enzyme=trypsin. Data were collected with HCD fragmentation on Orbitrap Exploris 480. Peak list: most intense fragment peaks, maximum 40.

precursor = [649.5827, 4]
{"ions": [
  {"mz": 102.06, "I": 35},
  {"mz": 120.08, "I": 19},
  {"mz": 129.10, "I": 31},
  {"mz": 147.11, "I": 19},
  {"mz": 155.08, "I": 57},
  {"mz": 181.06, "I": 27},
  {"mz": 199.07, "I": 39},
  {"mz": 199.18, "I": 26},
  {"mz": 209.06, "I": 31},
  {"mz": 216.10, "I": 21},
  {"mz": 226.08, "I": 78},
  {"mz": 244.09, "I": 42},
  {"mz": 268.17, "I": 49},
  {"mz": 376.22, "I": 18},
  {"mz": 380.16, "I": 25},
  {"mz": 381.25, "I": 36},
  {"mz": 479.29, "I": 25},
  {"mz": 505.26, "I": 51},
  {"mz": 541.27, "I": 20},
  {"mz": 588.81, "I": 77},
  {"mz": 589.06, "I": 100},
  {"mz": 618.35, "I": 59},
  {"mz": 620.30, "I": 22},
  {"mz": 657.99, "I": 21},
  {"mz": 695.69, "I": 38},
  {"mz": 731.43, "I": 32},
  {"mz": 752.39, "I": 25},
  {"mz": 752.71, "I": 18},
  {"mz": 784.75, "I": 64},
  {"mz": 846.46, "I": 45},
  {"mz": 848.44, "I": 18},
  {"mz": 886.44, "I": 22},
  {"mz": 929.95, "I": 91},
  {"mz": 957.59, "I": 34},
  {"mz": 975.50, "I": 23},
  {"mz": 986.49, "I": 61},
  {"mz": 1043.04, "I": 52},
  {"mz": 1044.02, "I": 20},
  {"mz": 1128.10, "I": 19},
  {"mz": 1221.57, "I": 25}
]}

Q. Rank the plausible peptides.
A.
- ENPGILISGHDLKDMEDLLEQTK, probability 0.99

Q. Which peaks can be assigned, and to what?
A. 102.06 is a1, 129.10 is y1-H2O, 147.11 is y1, 155.08 is PG internal, 216.10 is a2, 226.08 is b2-H2O, 244.09 is b2, 268.17 is PGI internal, 376.22 is y3, 380.16 is b4-H2O, 381.25 is PGIL internal, 505.26 is y4, 588.81 is y21(4+), 589.06 is y21(4+) isotope, 618.35 is y5, 620.30 is y16(3+), 657.99 is y17(3+), 695.69 is y18(3+), 731.43 is y6, 752.39 is y20(3+), 784.75 is y21(3+), 846.46 is y7, 886.44 is y15(2+), 929.95 is y16(2+), 975.50 is y8, 986.49 is y17(2+), 1043.04 is y18(2+), 1221.57 is y10